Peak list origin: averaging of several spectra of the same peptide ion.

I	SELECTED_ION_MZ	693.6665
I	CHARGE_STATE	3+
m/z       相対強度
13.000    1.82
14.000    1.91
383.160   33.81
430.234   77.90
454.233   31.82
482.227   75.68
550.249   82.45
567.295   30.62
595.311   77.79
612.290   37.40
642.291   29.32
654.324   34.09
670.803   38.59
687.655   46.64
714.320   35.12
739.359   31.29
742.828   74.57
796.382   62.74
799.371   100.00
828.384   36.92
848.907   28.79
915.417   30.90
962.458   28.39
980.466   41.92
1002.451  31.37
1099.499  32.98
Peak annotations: 430.234 y4, 567.295 y5 +H, 654.324 y6 +S, 828.384 y8 +SS, 915.417 y9 +S, 1002.451 y10 +S, 1099.499 y11 +P, 550.249 y11++, 642.291 y13++ +PS, 670.803 y14++ +G, 714.320 y15++ +S, 742.828 y16++ +G, 799.371 y17++ +L, 848.907 y18++ +V, 383.160 b4, 482.227 b5 +V, 595.311 b6 +L, 739.359 b8 +GS, 796.382 b9 +G, 980.466 b11 +PS, 962.458 b11-H2O, 454.233 a5, 687.655 precursor-H2O+++
Leading candidate: GTSHVLGSGPSPSSSSSHPASR
Confidence in the match: 99%
Modified residues: none | Elemental formula: C84H135N29O33 | Calculated mass: 2077.9777 Da

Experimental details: This sample is of Zea mays origin. Fragmentation by CID.